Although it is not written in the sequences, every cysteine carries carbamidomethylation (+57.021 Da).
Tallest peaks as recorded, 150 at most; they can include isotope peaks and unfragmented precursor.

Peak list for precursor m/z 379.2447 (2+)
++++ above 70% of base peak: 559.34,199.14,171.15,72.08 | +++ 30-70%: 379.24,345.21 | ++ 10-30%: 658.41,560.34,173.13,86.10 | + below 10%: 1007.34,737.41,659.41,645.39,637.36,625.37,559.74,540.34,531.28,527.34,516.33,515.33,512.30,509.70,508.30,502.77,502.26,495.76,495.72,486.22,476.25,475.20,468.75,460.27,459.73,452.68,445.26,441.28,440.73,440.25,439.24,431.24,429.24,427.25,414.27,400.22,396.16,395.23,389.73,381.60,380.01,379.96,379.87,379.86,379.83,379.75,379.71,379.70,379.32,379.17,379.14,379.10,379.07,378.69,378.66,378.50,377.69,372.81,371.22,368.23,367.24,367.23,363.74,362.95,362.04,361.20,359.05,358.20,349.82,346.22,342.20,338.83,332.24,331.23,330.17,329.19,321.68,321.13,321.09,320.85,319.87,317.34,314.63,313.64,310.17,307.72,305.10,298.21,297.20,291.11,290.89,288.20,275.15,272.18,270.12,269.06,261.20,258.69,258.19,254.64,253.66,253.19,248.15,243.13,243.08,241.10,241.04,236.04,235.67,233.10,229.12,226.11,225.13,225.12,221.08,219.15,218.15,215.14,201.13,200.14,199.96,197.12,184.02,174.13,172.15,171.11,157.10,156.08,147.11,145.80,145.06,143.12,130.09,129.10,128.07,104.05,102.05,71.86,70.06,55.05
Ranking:
1. VVVELAK (confidence 98%)
Modifications: none; Monoisotopic mass: 756.4745 Da; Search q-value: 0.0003; Source protein: Dienelactone hydrolase domain-containing protein (L484_010049, W9RL70); Position in protein: 132-138; Precursor neutral mass: 756.475 Da; Residues whose order the peaks leave open: none
Ion assignments: {"72.08": "imm V", "86.10": "imm L/I", "102.05": "imm E", "129.10": "y1-18", "130.09": "y1-17", "147.11": "y1", "171.15": "a2", "172.15": "a2 isotope", "199.14": "b2", "201.13": "y2-17", "218.15": "y2", "298.21": "b3", "331.23": "y3", "379.24": "parent^2", "427.25": "b4", "460.27": "y4", "540.34": "b5", "559.34": "y5", "560.34": "y5 isotope", "658.41": "y6", "659.41": "y6 isotope"}

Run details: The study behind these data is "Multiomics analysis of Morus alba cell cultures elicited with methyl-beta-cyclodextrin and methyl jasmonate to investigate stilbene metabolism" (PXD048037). Organism: Morus alba. Sample details: material: suspension culture cells; extract: total protein, phenol extraction, tryptic digest. Digestion protease: trypsin. Tandem mass spectra were obtained on 6550 iFunnel Q-TOF LC/MS by means of CID fragmentation.